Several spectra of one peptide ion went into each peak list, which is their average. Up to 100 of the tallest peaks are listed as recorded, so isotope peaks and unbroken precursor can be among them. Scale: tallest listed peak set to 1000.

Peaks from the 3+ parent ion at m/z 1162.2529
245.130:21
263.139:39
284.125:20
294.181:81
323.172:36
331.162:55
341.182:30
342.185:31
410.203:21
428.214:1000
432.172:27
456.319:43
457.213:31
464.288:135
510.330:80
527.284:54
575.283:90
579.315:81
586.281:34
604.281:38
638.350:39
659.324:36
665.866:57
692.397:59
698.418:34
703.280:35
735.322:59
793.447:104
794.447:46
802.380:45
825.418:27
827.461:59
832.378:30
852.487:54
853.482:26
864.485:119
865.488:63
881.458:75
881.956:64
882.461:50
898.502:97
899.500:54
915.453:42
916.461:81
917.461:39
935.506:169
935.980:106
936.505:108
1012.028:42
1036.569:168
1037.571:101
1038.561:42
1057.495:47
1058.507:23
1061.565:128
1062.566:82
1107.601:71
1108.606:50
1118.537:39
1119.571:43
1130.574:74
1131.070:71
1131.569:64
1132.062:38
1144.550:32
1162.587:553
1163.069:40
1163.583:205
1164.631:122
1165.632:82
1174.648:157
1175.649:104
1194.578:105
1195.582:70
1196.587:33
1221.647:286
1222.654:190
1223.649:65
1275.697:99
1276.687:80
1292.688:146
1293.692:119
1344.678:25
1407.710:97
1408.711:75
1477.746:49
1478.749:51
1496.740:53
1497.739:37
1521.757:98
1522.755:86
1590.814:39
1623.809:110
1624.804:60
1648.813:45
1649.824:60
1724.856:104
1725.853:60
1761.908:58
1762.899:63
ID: KITIGGQEAYLTSDGNLTTNDAGGATAATLDGLFK
How sure: near certain
Modified residues: none
Chemical formula: C150H242N40O55
Share of listed intensity explained: 48%
Stretches of unproven order: I2-I4, G5-Q7, S13-D14, G15-N16, T26-A27, G32-L33, F34-K35
Assigned peaks: 294.181 -> y2; 432.172 -> int TTND; 456.319 -> b4; 464.288 -> y4; 579.315 -> y5; 638.350 -> b12++; 692.397 -> y6; 698.418 -> b7; 793.447 -> y7; 794.447 -> y7 iso1; 827.461 -> b8; 864.485 -> y8; 865.488 -> y8 iso1; 881.458 -> b17++; 881.956 -> b17++ iso1; 882.461 -> b17++ iso2; 898.502 -> b9; 899.500 -> b9 iso1; 1036.569 -> y10; 1037.571 -> y10 iso1; 1038.561 -> y10 iso2; 1061.565 -> b10; 1062.566 -> b10 iso1; 1107.601 -> y11; 1108.606 -> y11 iso1; 1119.571 -> y34+++; 1164.631 -> y12; 1165.632 -> y12 iso1; 1174.648 -> b11; 1175.649 -> b11 iso1; 1221.647 -> y13; 1222.654 -> y13 iso1; 1223.649 -> y13 iso2; 1275.697 -> b12; 1276.687 -> b12 iso1; 1292.688 -> y14; 1293.692 -> y14 iso1; 1407.710 -> y15; 1408.711 -> y15 iso1; 1477.746 -> b14; 1478.749 -> b14 iso1; 1521.757 -> y16; 1522.755 -> y16 iso1; 1648.813 -> b16; 1649.824 -> b16 iso1; 1761.908 -> b17; 1762.899 -> b17 iso1

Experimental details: Origin (species): Escherichia coli. For these spectra the fragmentation method was HCD.